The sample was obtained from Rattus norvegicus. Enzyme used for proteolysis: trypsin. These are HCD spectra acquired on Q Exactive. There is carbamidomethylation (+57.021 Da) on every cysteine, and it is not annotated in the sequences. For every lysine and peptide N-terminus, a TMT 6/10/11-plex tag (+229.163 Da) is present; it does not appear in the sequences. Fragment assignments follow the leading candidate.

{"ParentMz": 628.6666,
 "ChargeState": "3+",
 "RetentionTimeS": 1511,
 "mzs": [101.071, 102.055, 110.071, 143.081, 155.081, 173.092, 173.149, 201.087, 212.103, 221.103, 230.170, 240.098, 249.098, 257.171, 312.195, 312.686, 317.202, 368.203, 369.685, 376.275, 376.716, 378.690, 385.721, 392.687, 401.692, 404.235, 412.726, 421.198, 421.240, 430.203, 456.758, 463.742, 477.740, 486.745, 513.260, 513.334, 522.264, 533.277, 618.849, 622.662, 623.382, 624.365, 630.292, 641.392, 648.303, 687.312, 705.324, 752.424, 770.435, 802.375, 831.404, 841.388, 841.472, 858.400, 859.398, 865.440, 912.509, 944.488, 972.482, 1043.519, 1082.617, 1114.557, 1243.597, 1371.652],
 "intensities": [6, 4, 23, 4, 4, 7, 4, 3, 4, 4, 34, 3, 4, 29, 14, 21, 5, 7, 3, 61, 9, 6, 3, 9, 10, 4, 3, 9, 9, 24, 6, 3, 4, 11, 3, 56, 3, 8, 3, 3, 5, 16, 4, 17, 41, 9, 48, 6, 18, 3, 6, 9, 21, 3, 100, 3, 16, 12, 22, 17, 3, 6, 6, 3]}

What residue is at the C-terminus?
Lysine, symbol K.

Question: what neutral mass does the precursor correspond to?
Subtract 1.00728 from the m/z and multiply the result by 3: 1882.978 Da.

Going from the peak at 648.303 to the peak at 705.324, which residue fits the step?
Measured gap 57.021 versus residue mass 57.021: a match to glycine (G).

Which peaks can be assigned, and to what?
376.275: y1 +K; 513.334: y2 +H; 257.171: y2++; 641.392: y3 +Q; 770.435: y4 +E; 385.721: y4++; 841.472: y5 +A; 421.240: y5++; 912.509: y6 +A; 456.758: y6++; 1082.617: y8 +GL; 618.849: y10++ +GP; 317.202: b1 +S; 404.235: b2 +S; 533.277: b3 +E; 648.303: b4 +D; 705.324: b5 +G; 802.375: b6 +P; 859.398: b7 +G; 972.482: b8 +L; 1043.519: b9 +A; 1114.557: b10 +A; 1243.597: b11 +E; 1371.652: b12 +Q; 623.382: y3-H2O; 624.365: y3-NH3; 312.686: y3-NH3++; 752.424: y4-H2O; 376.716: y4-H2O++; 412.726: y5-NH3++; 630.292: b4-H2O; 687.312: b5-H2O; 841.388: b7-H2O; 831.404: a7; 944.488: a8; 622.662: parent-H2O+++; 143.081: int AA; 155.081: int GP; 173.092: int AE-CO; 201.087: int AE; 212.103: int GPG; 101.071: Imm-Q; 102.055: Imm-E; 110.071: Imm-H; 230.170: tag ion

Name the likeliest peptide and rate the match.
SSEDGPGLAAEQHK
Match confidence: 99%

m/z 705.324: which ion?
The ion at m/z 705.324 is b5, corresponding to the first 5 residues (SSEDG), charge 1+.